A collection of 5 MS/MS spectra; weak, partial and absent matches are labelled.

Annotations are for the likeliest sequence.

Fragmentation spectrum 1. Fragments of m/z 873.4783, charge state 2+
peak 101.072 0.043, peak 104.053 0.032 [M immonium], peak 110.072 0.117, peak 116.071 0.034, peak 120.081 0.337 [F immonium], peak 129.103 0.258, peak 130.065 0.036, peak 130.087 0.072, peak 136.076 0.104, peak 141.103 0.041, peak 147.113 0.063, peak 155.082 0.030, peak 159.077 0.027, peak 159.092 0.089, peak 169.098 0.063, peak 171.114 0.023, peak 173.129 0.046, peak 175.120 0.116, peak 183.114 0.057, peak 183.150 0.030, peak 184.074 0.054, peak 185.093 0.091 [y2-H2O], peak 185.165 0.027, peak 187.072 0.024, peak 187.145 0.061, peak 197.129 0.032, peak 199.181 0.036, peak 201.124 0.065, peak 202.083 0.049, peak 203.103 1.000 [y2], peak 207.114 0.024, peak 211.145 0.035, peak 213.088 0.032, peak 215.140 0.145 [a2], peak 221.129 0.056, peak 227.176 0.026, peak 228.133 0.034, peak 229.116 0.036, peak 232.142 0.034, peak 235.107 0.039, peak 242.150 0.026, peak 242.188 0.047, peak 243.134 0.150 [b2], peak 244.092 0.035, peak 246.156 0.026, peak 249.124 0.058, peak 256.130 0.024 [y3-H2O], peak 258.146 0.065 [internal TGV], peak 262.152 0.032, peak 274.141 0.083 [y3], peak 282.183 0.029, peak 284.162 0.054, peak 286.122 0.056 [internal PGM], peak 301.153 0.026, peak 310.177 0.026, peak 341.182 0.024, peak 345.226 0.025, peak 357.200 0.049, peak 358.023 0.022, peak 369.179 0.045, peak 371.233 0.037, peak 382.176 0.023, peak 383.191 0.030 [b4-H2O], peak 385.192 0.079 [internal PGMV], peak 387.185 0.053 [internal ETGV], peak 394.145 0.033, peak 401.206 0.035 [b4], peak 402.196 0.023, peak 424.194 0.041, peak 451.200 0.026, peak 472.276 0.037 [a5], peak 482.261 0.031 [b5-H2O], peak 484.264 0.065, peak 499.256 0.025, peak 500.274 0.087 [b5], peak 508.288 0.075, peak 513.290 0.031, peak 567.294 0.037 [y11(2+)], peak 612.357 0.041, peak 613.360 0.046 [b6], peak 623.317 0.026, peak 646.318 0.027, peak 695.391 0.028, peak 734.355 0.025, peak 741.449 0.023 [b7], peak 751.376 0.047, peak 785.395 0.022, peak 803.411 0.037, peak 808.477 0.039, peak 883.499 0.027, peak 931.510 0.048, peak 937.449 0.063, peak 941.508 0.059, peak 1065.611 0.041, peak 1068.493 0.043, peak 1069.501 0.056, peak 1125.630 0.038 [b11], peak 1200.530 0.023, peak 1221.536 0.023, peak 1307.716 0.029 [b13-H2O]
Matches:
  IETGVLKPGMVVTFAPS [0.99]
Error: -0.7 ppm
Specificity: one end was not made by the enzyme

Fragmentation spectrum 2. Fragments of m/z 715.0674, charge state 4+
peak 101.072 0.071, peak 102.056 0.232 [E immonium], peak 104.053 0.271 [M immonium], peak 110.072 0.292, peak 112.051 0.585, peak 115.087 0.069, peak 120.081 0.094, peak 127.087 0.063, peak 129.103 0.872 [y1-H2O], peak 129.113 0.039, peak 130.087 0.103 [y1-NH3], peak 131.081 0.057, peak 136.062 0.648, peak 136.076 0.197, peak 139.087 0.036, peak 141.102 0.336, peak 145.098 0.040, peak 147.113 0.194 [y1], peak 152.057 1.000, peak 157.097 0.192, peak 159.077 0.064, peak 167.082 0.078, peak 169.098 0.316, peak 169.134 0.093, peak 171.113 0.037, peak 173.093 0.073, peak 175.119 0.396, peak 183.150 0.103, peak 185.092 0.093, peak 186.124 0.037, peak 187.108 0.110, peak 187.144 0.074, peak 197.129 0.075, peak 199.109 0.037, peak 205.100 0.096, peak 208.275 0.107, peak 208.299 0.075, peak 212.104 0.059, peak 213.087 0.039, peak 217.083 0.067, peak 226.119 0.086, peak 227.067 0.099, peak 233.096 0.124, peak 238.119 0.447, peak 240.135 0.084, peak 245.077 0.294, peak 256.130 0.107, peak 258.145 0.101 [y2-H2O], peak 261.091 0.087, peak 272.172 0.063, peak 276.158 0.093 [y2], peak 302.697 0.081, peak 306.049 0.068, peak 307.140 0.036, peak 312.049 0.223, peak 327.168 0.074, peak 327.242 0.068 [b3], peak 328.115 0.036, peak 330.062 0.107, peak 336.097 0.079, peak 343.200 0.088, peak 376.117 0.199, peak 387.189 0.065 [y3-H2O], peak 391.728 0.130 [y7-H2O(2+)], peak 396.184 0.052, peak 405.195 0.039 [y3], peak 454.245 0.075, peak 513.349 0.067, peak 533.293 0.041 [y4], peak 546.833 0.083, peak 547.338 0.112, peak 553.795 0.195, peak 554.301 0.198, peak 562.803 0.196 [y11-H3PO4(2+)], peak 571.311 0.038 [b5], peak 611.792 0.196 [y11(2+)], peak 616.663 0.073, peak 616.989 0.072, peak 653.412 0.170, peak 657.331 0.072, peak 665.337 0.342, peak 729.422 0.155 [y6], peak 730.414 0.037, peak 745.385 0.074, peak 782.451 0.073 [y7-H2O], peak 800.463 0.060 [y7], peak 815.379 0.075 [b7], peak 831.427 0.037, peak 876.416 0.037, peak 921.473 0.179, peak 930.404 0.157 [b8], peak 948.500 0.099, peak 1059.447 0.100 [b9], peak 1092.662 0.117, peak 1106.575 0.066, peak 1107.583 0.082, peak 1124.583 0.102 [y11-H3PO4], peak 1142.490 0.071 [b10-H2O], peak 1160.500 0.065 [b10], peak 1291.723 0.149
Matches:
  KVVEDDEDETMEDVPAS(+79.97)SAPVKEEK isolated at M+1 [0.55]
  KVVEDDEDETMEDVPASS(+79.97)APVKEEK isolated at M+1 [0.45]

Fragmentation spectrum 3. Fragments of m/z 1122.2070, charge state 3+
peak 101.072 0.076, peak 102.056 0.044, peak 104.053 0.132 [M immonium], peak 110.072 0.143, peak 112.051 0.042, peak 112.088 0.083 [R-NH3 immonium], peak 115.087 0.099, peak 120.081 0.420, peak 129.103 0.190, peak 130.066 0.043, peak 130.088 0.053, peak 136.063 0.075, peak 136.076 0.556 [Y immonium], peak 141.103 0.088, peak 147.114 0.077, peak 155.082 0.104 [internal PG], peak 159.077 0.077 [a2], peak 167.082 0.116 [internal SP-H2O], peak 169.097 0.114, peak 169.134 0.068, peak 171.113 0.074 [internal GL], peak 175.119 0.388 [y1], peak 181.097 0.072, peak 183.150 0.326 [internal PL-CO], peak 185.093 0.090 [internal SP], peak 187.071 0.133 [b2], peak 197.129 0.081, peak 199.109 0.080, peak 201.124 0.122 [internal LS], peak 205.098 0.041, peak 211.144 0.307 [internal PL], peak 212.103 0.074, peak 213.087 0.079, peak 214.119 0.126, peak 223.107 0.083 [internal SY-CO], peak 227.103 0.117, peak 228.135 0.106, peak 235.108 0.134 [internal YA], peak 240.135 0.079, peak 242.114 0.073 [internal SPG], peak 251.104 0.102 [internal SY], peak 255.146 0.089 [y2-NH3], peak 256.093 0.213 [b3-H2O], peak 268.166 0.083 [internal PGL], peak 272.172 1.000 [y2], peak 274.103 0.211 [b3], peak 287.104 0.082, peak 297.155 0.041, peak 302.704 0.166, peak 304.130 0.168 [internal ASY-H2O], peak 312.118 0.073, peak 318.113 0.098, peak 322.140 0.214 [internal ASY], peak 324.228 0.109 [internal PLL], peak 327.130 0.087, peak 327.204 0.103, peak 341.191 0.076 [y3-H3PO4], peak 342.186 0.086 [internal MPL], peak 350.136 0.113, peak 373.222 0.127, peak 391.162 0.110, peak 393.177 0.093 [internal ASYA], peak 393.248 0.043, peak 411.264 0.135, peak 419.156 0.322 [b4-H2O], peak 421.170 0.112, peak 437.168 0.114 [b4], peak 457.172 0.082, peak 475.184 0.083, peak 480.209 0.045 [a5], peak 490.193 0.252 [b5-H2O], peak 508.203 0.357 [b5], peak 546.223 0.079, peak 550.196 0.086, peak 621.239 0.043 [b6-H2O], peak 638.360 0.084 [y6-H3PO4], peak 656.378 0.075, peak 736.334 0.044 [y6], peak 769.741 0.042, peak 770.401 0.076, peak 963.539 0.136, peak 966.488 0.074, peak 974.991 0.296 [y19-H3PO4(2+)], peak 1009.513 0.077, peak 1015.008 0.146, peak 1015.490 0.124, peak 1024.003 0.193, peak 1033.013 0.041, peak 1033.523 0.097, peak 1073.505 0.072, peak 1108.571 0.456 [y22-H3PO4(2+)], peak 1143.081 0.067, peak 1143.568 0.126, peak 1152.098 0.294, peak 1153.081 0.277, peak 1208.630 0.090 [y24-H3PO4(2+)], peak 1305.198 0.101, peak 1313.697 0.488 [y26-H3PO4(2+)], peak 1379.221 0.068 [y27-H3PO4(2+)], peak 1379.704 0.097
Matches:
  DASYAMPLLSPGLPSSPRPMPMGVSSPSLS(+79.97)PR isolated at M+2 [0.65]
  DASYAMPLLSPGLPSSPRPMPMGVSS(+79.97)PSLSPR isolated at M+2 [0.15]
  DASYAMPLLSPGLPSSPRPMPMGVS(+79.97)SPSLSPR isolated at M+2 [0.05]

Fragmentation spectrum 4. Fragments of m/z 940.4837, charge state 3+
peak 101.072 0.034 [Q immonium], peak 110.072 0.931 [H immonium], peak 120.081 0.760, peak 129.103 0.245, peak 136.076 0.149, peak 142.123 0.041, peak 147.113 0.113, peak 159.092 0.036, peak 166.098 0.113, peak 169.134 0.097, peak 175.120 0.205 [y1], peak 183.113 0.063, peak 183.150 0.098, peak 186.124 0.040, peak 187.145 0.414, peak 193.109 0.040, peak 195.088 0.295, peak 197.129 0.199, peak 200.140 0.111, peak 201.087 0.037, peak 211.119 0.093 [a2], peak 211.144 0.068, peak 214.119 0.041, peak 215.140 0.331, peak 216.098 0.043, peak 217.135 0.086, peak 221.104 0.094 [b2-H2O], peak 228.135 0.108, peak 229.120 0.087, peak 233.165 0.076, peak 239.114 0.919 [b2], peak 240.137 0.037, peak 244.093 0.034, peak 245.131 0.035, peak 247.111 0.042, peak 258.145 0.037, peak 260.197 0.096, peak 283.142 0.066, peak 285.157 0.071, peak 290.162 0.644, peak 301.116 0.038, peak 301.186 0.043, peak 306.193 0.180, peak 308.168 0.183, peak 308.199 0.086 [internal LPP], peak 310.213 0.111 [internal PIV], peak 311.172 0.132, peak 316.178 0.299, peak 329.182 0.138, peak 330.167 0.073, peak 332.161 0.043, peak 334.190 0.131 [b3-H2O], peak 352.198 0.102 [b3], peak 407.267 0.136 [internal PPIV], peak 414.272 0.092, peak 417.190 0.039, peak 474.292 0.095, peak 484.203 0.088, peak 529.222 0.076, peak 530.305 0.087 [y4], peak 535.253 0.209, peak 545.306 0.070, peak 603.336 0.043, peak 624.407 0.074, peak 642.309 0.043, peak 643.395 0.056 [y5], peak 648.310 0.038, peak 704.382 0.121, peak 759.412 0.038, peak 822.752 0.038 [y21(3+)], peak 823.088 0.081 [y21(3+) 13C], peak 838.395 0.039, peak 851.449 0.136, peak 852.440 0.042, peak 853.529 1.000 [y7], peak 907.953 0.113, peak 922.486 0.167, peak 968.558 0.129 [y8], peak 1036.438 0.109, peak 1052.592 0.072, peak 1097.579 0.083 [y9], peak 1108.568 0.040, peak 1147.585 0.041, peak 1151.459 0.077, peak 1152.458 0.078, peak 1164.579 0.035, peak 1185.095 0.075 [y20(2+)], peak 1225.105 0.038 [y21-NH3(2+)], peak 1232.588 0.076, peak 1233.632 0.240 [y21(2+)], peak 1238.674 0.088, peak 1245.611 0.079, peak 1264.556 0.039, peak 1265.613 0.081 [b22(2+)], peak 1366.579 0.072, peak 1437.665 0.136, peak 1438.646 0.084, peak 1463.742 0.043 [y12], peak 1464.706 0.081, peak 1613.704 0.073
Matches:
  HTLPPIVTHNMLNDHEDPILNQIR isolated at M+2 [0.80]
  HTLPPIVTHNMLN(+0.98)DHEDPILNQIR isolated at M+1 [0.05]

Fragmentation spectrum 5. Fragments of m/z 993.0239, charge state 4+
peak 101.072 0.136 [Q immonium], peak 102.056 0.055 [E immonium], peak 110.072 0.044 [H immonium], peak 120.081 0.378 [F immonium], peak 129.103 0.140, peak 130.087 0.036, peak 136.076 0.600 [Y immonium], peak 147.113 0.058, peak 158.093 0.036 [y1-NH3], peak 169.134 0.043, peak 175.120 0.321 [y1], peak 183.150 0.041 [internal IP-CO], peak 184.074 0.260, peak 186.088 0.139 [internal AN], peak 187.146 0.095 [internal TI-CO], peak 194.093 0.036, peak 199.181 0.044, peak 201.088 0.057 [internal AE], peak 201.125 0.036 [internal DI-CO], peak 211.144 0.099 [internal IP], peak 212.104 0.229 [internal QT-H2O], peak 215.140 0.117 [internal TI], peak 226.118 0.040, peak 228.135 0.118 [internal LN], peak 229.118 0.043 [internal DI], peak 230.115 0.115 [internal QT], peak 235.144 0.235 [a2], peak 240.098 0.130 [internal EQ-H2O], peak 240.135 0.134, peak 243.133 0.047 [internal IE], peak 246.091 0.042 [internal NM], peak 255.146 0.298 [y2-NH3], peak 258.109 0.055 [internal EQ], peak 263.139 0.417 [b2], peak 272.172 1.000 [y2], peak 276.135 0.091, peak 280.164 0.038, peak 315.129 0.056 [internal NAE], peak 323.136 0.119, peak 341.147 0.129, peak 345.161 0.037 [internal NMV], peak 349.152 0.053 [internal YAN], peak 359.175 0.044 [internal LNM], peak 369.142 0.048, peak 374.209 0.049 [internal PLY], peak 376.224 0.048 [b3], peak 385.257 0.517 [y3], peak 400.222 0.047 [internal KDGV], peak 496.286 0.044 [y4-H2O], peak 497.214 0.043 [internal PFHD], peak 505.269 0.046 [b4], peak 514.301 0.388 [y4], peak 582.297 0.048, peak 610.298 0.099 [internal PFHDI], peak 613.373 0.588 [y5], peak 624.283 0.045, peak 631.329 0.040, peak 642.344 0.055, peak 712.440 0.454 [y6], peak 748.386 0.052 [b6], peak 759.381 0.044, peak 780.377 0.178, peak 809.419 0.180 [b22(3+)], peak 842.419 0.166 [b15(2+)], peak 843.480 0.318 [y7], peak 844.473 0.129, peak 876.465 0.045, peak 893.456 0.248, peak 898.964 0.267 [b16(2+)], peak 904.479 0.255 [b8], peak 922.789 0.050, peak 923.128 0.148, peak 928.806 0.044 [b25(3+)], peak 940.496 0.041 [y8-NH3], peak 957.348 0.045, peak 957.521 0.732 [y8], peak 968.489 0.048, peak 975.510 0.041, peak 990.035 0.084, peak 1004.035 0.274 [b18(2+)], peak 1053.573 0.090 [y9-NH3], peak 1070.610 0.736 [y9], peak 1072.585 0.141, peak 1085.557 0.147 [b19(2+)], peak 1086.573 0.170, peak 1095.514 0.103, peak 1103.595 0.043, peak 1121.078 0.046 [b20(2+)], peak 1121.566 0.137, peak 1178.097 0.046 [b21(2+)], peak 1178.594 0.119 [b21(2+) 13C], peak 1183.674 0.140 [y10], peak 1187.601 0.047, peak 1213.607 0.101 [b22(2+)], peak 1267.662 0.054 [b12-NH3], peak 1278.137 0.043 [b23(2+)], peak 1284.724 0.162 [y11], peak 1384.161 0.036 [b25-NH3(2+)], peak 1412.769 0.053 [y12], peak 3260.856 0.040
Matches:
  VYIEKDGVPVSPFHDIPLYANAEQTILNMVVEIPR isolated at M+2 [0.60]
  VYIEKDGVPVSPFHDIPLYANAEQ(+0.98)TILNMVVEIPR isolated at M+1 [0.25]
  VYIEKDGVPVSPFHDIPLYAN(+0.98)AEQTILNMVVEIPR isolated at M+1 [0.15]

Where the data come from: The sample under study is from Neurospora crassa. The protein sample was treated with trypsin for digestion. The spectra were recorded on Q Exactive.